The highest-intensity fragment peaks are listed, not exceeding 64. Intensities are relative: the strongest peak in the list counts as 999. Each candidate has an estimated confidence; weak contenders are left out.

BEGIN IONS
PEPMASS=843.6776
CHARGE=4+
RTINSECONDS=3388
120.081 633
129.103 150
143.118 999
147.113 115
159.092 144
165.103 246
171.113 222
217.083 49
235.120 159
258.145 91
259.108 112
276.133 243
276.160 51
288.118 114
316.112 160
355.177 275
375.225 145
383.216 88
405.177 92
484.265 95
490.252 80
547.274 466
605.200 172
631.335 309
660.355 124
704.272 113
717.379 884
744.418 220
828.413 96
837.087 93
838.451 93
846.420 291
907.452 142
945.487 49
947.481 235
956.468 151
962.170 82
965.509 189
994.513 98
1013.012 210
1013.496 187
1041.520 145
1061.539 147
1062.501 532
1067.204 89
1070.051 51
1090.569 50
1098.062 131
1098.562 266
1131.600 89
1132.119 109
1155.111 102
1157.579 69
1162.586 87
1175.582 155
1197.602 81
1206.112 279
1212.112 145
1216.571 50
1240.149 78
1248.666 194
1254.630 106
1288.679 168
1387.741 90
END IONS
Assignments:
147.113 y1
276.160 y2
375.225 y3
490.252 y4
547.274 y5
660.355 y6
717.379 y7
846.420 y8
947.481 y9
1062.501 y10
1175.582 y11
1288.679 y12
1387.741 y13
1131.600 y21^2
1248.666 y23^2
129.103 y1-H2O
258.145 y2-H2O
828.413 y8-H2O
1157.579 y11-H2O
1240.149 y23-NH3^2
1090.569 b18-NH3^2
1254.630 b21-H2O^2
288.118 internal TEG
159.092 imm W
Top candidate: IWMWC(+57.02)VPHPSKPNHTLVLLDTEGLGDVEK
Confidence in the match: confident, 99%
Close rivals: n/a
Elemental formula: C153H235N39O43S2
Calculated monoisotopic mass: 3370.6842 Da
Precursor mass error: -0.9 ppm
Bonds covered: 15 of 28
Protein: Guanylate-binding protein 6 (GBP6, Q6ZN66)
Taxon: Homo sapiens
Neutral mass: 3370.681 Da

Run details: organism=Homo sapiens. Fragment ions were generated by HCD.